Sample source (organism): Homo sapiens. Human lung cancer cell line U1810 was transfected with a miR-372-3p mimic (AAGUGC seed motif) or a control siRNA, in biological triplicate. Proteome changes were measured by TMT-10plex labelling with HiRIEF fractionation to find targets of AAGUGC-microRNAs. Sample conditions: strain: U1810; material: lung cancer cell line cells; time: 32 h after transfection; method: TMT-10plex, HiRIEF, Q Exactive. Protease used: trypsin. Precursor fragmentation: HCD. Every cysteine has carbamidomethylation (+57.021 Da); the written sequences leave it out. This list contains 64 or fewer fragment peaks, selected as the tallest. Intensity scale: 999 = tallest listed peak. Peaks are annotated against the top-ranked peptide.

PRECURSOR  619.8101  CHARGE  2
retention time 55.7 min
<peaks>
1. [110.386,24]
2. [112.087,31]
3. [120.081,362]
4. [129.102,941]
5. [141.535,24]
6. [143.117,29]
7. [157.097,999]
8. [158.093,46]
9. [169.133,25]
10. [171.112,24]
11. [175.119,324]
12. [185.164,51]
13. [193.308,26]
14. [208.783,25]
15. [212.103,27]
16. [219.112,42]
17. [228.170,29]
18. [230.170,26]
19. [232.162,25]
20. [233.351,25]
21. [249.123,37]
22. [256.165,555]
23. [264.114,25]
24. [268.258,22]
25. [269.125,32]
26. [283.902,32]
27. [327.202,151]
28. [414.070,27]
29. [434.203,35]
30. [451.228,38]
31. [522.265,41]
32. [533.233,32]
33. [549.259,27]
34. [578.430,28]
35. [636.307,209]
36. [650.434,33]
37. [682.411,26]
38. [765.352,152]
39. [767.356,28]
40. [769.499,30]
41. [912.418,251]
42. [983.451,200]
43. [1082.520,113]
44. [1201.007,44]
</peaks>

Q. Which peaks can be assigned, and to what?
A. y1 +R = 175.12, y3 +FE = 451.23, y4 +A = 522.27, y5 +N = 636.31, y6 +E = 765.35, y7 +F = 912.42, y8 +A = 983.45, y9 +V = 1082.52, b1 +[Carbamyl]-I = 157.10, b2 +V = 256.17, b3 +A = 327.20, y1-NH3 = 158.09, y3-NH3 = 434.20, a1 = 129.10, a2 = 228.17, int VA-CO = 143.12, int VA = 171.11, int AF = 219.11, Imm-R-NH3 = 112.09, Imm-F = 120.08

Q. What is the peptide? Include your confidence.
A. [Carbamyl]-IVAFENAFER
Reliability: secure, 99%

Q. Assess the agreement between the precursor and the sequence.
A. Calculated m/z: 619.8118; error: -2.8 ppm.

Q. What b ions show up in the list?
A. b1, b2 and b3.

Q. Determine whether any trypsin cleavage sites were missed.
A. No missed sites.

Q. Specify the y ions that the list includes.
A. y1, y3, y4, y5, y6, y7, y8 and y9.